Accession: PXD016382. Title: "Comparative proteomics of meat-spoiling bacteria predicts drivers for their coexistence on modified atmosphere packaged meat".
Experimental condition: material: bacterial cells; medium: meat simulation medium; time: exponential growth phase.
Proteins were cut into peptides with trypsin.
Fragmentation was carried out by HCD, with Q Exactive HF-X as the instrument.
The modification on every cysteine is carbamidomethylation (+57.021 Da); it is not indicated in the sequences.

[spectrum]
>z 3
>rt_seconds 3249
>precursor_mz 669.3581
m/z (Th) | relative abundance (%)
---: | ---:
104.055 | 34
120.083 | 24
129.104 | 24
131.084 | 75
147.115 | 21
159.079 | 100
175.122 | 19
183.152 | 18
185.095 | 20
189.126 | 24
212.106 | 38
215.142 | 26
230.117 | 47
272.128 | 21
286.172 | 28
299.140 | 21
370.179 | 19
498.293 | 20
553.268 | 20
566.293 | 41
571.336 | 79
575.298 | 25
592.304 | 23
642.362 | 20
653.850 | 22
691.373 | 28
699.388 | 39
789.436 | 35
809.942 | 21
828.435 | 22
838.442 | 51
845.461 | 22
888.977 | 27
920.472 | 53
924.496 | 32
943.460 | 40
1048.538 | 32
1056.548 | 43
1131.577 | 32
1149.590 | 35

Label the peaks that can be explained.
a2 131.084
b2 159.079
y1 175.122
b3-H2O 212.106
b3 230.117
b4-H2O 299.140
b5-H2O 370.179
y6 642.362
y12(2+) 653.850
y7 699.388
y15(2+) 809.942
y8 828.435
y16(2+) 845.461
y17(2+) 888.977
y18(2+) 924.496
y9 943.460
y10 1056.548

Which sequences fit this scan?
SAASALAQHILDEGAPAVER 0.99

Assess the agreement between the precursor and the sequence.
Calculation gives m/z 669.3482, hence an error of +14.7 ppm.

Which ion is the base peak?
At m/z 159.079: b2, corresponding to the first 2 residues (SA), charge 1+.